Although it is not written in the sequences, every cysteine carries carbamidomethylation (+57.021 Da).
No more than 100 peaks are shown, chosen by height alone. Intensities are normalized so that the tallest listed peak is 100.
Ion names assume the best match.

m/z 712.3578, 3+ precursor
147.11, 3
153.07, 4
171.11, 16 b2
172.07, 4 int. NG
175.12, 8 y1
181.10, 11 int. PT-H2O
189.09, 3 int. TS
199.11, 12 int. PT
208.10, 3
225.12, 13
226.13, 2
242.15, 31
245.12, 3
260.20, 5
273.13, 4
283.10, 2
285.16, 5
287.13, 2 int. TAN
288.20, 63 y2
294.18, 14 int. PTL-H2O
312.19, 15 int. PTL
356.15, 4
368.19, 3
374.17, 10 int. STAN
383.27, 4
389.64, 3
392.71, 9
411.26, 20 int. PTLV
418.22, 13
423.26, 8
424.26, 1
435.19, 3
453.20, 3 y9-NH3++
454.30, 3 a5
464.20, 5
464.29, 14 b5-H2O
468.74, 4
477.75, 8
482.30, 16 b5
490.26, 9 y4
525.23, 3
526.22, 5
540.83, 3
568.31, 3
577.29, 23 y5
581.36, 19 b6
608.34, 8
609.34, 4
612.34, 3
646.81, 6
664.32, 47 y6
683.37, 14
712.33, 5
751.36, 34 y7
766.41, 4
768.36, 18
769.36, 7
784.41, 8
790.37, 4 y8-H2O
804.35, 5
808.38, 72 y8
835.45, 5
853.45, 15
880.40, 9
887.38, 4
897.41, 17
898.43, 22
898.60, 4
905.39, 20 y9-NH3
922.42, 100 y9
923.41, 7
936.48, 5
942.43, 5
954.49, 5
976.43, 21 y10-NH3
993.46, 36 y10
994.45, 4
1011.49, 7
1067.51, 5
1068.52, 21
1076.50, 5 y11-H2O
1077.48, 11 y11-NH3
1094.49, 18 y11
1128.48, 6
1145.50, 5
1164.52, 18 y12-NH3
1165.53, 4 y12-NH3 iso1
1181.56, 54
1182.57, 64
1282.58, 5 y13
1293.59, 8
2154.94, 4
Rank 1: VAPTLVSGGATSTANGSSSSDLR - 99%
Monoisotopic mass: 2134.0502 Da; Cleavages seen: 14 of 22; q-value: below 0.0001; Measured neutral mass: 2134.052 Da; Order not fixed by the main ion series: V1-A2, P3-L5, S7-A10, T11-S12, S20-D21
Likely also present: LQNGLECGGAYLK/2 at m/z 711.86, with 147.11 -> y1, 242.15 -> b2, 260.20 -> y2, 423.26 -> y3, 608.34 -> y6, 897.41 -> y8, 1181.56 -> y11

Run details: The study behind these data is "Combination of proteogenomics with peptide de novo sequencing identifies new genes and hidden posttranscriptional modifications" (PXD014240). Species: Sordaria macrospora. Sample conditions: strain: R19027 (wild type); genotype: wild type; genome: PRJNA391581; material: mycelium; time: 7 days; medium: BMM liquid medium; method: trypsin digestion, pH 8. Cleavage enzyme: trypsin.